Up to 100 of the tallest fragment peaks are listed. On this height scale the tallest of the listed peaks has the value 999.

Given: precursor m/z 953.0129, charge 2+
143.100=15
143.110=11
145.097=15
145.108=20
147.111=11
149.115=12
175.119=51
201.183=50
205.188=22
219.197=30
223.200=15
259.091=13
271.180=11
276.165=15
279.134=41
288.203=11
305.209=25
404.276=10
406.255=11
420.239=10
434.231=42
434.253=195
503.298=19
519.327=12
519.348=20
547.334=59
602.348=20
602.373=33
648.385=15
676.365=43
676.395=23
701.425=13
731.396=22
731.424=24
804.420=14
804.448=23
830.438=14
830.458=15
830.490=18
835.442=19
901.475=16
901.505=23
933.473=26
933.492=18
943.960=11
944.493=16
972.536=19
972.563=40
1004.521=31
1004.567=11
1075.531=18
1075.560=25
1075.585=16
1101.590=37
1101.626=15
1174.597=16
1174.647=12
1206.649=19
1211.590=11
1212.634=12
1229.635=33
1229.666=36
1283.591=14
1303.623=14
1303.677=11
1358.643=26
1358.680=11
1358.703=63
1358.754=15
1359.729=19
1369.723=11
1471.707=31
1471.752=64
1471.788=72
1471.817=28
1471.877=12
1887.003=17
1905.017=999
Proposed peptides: {"[+304.2054]-EIEQEAAVEVSQLR": "confident, 99%"}
Mods: an iTRAQ 8-plex tag on the N-terminus | Formula: C74[13C]7H137N22[15N]O29 | Theoretical neutral mass: 1904.0158 Da | Explained intensity: 65% | Bonds covered: 12 of 13 | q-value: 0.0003 | From protein: Cytochrome b-c1 complex subunit Rieske, mitochondrial (UQCRFS1, A0ABI7W692) | Protein positions: 183-196 | Neutral mass: 1904.011 Da | Stretches of unproven order: S11-Q12
What each peak is: 175.119: y1+ | 271.180: y2-NH3+ | 288.203: y2+ | 406.255: a1+ | 434.253: b1+ | 503.298: y4+ | 519.348: a2+ | 547.334: b2+ | 602.373: y5+ | 648.385: a3+ | 676.395: b3+ | 731.396: y6+ | 804.448: b4+ | 830.458: y7+ | 901.505: y8+ | 933.492: b5+ | 944.493: prec-NH3++ | 972.536: y9+ | 1004.521: b6+ | 1075.560: b7+ | 1101.590: y10+ | 1174.647: b8+ | 1212.634: y11-NH3+ | 1229.635: y11+ | 1303.677: b9+ | 1358.680: y12+ | 1471.752: b11-H2O+ | 1471.788: y13+ | 1905.017: prec+

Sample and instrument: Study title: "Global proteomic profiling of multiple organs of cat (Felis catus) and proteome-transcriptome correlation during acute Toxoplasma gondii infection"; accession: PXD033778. The sample was prepared from Felis catus. Experimental condition: time: 7 days post-infection. The enzyme used for digestion was trypsin. Spectra from TripleTOF 5600.